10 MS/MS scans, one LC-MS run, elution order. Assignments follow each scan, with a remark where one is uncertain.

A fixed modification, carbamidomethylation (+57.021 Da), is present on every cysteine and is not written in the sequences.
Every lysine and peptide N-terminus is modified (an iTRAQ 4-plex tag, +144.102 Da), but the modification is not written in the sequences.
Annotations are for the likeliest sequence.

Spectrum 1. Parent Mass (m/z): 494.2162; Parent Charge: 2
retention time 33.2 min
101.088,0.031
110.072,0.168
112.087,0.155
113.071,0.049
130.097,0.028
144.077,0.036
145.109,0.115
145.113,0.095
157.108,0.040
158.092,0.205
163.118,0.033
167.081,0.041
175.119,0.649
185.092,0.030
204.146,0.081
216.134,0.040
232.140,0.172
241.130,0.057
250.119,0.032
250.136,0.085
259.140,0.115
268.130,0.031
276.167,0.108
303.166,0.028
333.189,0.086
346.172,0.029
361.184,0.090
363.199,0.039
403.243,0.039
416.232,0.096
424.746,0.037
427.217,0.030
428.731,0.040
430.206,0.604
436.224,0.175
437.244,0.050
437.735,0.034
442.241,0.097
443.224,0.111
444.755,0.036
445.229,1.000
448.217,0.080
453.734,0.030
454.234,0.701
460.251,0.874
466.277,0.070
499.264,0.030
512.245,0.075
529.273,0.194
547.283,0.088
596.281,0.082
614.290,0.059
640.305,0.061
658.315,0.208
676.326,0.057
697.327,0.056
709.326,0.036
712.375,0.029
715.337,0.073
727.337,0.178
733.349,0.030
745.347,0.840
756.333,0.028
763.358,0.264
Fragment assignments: 445.229 = parent-H3PO4++, 460.251 = y4, 175.119 = y1, 430.206 = b3-H3PO4, 658.315 = y6-H3PO4, 158.092 = y1-NH3, 529.273 = y5-H3PO4, 232.140 = b1, 112.087 = immonium R-NH3, 259.140 = y2-NH3, 145.109 = whole tag, 443.224 = y4-NH3, 276.167 = y2, 442.241 = y4-H2O, 361.184 = b2, 333.189 = a2, 204.146 = a1, 715.337 = b6-H3PO4, 614.290 = b5-H3PO4, 167.081 = PS-H2O internal, 157.108 = y1-H2O, 363.199 = y3, 185.092 = PS internal, 346.172 = y3-NH3
Best hit: SES(+79.97)PSTR
ID confidence: 0.95
Precursor error: -1.4 ppm | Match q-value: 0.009

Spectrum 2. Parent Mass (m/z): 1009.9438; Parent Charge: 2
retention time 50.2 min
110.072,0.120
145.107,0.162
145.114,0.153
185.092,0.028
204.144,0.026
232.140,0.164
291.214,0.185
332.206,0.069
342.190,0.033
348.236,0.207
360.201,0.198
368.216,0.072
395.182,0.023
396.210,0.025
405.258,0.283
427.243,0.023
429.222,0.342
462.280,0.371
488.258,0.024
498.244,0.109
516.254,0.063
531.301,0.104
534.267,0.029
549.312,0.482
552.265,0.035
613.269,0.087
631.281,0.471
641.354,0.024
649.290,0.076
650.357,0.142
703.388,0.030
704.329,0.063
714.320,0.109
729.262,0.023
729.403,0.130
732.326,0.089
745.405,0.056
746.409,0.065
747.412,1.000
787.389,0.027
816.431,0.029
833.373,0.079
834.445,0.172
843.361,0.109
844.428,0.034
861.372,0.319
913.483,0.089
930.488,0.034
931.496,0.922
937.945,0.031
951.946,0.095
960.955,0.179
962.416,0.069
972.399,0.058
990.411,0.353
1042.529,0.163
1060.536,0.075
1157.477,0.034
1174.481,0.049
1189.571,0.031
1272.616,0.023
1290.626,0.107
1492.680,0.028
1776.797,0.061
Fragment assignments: 747.412 = y7, 931.496 = y9, 549.312 = y5, 631.281 = b5-H2O, 462.280 = y4, 429.222 = b3-H2O, 861.372 = b7-H3PO4, 405.258 = y3, 348.236 = y2, 360.201 = b2, 291.214 = y1, 834.445 = y8, 232.140 = b1, 1042.529 = y10-NH3, 650.357 = y6, 729.403 = y7-H2O, 531.301 = y5-H2O, 732.326 = b6-H3PO4, 913.483 = y9-H2O, 649.290 = b5, 332.206 = a2, 516.254 = b4-H2O, 342.190 = b2-H2O, 534.267 = b4, 816.431 = y8-H2O, 185.092 = PS internal, 204.144 = a1
Best hit: SQSSDT(+79.97)EQPSPTSGGGK as its M+1 isotope
ID confidence: 0.90

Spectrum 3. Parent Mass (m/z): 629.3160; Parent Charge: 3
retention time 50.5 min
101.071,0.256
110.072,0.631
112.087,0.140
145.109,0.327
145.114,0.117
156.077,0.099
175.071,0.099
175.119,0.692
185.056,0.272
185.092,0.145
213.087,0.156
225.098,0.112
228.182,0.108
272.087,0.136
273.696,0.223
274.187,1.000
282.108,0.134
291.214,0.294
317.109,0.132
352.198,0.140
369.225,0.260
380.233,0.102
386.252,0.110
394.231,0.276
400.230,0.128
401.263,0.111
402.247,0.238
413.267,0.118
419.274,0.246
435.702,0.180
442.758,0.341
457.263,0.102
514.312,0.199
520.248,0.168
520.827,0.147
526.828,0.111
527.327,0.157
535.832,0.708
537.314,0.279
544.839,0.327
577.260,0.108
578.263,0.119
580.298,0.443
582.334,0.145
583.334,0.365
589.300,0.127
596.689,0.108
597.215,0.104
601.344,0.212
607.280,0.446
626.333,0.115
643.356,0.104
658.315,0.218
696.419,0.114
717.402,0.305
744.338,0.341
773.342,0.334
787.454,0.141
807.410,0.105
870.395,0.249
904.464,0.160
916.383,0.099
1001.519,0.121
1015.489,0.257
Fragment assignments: 175.119 = y1, 442.758 = b6++, 145.109 = whole tag, 537.314 = y5, 394.231 = b5++, 369.225 = y3, 904.464 = y10-H3PO4, 787.454 = b5, 112.087 = immonium R-NH3, 352.198 = y3-NH3, 1001.519 = y11-H3PO4, 626.333 = b11-H3PO4++, 807.410 = y9-H3PO4
Best hit: GPKSEPPGSGS(+79.97)PAPPR
ID confidence: 0.65
Also possible: GPKSEPPGS(+79.97)GSPAPPR (confidence 0.15)
The doubt is over which residue is modified.

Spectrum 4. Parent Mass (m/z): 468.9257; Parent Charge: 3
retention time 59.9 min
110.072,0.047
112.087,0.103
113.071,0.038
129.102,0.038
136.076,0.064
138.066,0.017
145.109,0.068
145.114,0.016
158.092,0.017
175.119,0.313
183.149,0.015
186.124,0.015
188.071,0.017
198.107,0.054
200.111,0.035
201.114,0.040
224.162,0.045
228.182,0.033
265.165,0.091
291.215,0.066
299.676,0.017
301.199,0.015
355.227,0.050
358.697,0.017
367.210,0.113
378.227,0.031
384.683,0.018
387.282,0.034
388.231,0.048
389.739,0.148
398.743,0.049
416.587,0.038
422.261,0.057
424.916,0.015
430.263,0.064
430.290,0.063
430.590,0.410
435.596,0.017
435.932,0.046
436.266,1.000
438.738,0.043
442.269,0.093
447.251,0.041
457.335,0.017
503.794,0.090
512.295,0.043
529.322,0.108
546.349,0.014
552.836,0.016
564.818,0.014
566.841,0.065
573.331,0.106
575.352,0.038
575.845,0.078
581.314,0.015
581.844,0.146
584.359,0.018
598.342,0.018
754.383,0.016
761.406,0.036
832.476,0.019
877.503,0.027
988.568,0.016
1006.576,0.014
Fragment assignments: 436.266 = parent-H3PO4+++, 175.119 = y1, 389.739 = y5-H3PO4++, 529.322 = b3, 112.087 = immonium R-NH3, 265.165 = b3++, 503.794 = y7-H3PO4++, 145.109 = whole tag, 566.841 = b7-H3PO4++, 136.076 = immonium Y, 430.290 = y2-NH3, 355.227 = y4++, 224.162 = y2++, 512.295 = b3-NH3, 447.251 = y6-H3PO4++, 761.406 = b5-H3PO4, 598.342 = b4-H3PO4, 299.676 = b4-H3PO4++, 158.092 = y1-NH3, 1006.576 = y7-H3PO4
Best hit: RIDS(+79.97)YVKR
ID confidence: 0.99
Precursor error: +1.6 ppm | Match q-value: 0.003 | Organism: Mus musculus

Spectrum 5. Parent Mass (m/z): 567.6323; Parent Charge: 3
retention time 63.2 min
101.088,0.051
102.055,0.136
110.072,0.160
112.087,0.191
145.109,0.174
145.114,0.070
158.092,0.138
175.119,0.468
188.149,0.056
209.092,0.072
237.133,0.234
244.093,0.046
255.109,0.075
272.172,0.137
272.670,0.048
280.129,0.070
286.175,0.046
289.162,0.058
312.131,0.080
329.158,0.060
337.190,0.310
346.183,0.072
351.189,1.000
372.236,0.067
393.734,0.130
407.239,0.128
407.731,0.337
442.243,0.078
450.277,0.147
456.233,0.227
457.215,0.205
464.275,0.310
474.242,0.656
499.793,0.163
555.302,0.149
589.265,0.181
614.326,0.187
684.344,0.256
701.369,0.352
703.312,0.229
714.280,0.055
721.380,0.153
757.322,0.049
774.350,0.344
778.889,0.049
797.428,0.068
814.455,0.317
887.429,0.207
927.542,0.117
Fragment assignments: none
Best hit: no confident match

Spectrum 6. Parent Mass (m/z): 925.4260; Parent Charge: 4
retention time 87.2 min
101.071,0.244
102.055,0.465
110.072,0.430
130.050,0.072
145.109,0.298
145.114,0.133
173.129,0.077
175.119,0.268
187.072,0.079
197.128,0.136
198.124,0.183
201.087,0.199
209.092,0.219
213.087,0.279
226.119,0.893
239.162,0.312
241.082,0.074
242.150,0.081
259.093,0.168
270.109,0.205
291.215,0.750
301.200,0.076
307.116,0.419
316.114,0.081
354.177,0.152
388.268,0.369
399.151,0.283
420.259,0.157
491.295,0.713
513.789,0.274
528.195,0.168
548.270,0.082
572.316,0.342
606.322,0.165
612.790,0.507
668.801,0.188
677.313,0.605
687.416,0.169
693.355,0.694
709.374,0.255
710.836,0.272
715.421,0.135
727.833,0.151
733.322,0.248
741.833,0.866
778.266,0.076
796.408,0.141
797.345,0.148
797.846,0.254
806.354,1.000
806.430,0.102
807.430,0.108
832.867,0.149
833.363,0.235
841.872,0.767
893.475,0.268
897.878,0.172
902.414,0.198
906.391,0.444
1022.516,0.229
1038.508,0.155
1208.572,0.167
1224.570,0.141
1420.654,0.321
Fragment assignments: none
Best hit: no reliable match

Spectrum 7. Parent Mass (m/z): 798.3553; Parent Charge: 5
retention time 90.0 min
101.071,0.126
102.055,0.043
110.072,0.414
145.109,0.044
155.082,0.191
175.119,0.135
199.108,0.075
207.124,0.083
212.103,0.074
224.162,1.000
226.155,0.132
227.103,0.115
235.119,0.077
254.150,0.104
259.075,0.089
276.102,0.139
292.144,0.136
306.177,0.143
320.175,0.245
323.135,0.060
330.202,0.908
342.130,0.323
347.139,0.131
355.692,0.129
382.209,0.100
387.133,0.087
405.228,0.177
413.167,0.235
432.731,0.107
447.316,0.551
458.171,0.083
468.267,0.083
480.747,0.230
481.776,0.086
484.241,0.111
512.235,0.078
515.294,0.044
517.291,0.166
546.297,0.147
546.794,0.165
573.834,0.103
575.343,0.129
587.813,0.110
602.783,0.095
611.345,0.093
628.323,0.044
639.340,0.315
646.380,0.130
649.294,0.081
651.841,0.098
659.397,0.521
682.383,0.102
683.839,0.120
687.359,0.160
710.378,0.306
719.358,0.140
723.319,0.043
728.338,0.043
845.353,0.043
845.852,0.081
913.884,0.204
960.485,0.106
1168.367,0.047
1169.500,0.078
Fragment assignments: none
Best hit: none found

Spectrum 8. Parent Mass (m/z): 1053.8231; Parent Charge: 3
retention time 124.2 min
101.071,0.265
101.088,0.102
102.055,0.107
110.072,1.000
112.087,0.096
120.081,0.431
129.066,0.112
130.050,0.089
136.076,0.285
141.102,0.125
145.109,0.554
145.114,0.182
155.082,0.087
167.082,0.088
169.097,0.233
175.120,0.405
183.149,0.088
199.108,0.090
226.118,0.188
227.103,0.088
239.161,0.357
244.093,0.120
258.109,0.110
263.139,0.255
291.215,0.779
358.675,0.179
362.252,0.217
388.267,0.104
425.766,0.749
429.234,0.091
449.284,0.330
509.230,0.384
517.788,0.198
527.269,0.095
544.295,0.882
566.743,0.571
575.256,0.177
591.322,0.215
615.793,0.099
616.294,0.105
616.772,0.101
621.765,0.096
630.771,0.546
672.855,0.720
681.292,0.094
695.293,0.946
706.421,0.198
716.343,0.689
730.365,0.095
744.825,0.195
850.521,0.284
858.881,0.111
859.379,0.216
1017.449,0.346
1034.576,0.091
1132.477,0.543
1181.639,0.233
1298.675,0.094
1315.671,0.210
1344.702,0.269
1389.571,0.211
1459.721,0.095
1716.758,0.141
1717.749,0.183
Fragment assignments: none
Best hit: not identified

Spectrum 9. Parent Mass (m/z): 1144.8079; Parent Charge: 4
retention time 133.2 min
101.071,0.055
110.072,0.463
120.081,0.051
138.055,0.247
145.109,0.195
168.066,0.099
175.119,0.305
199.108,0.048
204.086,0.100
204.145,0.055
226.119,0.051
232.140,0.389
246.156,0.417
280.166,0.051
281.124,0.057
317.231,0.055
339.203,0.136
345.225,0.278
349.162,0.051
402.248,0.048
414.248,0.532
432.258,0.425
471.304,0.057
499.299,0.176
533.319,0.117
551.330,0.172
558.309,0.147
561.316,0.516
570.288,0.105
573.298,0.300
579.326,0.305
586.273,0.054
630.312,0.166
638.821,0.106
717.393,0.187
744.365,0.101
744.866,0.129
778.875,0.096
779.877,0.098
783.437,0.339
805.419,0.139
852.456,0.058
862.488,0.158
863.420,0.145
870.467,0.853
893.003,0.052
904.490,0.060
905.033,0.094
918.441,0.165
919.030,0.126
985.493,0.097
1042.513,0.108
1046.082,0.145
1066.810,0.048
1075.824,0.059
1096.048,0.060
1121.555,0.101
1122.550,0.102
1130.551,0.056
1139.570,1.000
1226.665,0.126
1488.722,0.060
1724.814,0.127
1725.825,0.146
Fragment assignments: none
Best hit: no reliable match

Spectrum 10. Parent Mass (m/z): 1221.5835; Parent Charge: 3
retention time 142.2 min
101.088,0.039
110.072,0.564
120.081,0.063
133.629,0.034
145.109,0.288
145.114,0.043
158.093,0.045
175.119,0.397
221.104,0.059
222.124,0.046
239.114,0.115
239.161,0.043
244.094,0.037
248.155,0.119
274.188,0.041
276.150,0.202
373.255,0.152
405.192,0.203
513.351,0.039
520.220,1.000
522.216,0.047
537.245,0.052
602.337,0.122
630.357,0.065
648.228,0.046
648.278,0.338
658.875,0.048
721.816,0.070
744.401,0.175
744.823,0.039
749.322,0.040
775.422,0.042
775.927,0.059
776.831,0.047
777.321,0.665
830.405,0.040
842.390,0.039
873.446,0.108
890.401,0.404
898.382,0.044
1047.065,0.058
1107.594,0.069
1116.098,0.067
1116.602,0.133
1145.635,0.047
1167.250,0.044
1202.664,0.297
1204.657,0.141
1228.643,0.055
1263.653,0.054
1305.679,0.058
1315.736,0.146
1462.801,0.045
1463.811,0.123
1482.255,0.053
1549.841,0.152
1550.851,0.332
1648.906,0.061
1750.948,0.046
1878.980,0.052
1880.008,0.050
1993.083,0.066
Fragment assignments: none
Best hit: not identified

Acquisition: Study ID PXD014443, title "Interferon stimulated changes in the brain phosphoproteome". Sample organism: Mus musculus. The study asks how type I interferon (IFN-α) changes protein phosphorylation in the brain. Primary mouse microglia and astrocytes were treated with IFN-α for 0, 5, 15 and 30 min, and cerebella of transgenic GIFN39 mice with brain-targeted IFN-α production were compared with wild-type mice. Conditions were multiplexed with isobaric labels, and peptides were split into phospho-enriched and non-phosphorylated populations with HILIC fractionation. Conditions of this sample: material: primary astrocytes; extract: singly phosphorylated peptides; fraction: 2. Proteins were subjected to digestion with trypsin. The instrument was Q Exactive.